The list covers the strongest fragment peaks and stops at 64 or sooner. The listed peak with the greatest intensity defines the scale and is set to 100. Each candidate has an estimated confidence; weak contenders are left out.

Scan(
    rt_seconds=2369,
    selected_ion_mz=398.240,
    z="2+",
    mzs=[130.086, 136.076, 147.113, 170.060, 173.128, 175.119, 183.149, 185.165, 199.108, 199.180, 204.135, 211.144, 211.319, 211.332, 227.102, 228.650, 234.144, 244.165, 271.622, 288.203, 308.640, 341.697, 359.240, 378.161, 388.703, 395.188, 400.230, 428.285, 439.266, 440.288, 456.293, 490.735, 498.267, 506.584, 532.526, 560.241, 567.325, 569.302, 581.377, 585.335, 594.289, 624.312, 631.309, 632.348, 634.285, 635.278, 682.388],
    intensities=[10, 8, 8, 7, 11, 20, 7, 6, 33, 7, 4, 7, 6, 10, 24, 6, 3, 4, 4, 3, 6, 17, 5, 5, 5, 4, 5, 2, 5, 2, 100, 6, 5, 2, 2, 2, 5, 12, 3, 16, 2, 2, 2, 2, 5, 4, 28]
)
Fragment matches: 456.293: y4 | 199.108: int(PE-CO) | 682.388: y6 | 227.102: int(PE) | 175.119: y1 | 341.697: y6²⁺ | 585.335: y5 | 211.144: b2 | 183.149: a2 | 228.650: y4²⁺ | 439.266: y4-NH3 | 567.325: y5-H2O | 359.240: y3 | 288.203: y2
Candidate: LPEPAIR (0.99)
Mods: none | Elemental formula: C36H62N10O10 | Theoretical neutral mass: 794.4650 Da | Intensity explained: 63% | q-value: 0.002 | Protein: Histone-lysine N-methyltransferase, H3 lysine-36 specific (Nsd1, O88491) | Organism: Mus musculus | Measured neutral mass: 794.465 Da | Order not fixed by the main ion series: none

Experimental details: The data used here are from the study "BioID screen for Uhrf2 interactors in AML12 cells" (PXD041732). The biological material was derived from Mus musculus. Cells lysed in BioID buffer; biotinylated proteins captured on streptavidin Dynabeads, washed, on-bead trypsin digestion overnight; peptides in 3% acetonitrile/0.1% formic acid analysed by LC-MS/MS on a Q Exactive HF. Conditions of this sample: strain: AML12; material: hepatocyte cell line cells; genotype: doxycycline-inducible Uhrf2-BioID; treatment: doxycycline + MG-132; dose: doxycycline 10 ug/ml, MG-132 5 uM; medium: DMEM, 10% FBS, 1% penicillin/streptomycin, 50 uM biotin; extract: streptavidin pull-down of biotinylated proteins. Enzymatic digestion was performed using trypsin. Spectrometer: Q Exactive HF.